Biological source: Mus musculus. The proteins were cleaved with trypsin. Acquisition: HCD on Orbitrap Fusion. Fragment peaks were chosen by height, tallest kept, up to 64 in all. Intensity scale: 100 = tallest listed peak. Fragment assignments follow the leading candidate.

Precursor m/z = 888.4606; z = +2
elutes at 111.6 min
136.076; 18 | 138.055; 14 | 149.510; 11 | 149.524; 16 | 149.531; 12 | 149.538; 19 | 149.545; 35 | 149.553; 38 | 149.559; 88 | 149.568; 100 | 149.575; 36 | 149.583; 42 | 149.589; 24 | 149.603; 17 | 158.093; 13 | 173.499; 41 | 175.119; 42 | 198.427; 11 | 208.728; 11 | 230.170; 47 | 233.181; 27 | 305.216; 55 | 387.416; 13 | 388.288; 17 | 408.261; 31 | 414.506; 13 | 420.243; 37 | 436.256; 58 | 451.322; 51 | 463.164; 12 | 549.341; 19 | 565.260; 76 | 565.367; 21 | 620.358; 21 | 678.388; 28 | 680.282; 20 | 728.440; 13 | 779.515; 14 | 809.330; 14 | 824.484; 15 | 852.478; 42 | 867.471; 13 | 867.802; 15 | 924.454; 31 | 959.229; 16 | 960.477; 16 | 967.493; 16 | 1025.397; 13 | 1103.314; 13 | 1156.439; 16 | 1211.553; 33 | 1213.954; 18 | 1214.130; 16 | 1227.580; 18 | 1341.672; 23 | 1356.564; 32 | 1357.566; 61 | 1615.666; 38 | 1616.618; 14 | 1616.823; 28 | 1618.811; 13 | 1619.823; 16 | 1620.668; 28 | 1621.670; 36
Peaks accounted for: 451.32: y1, 565.37: y2, 852.48: y5, 1227.58: y8, 436.26: b1, 549.34: b2, 678.39: b3, 924.45: b5, 1211.55: b8, 408.26: a1, 305.22: tag ion
Leading candidate: (+304.21)-MIEMDGTENK(+304.21)
P(correct): 99%
Modifications: a TMTpro tag on the N-terminus and a TMTpro tag on K10 | Elemental formula: C62[13C]14H128N14[15N]4O25S2 | Theoretical neutral mass: 1774.9091 Da | Precursor mass error: -1.4 ppm | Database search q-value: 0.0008 | Residues the ladder does not order: M4-D5, G6-E8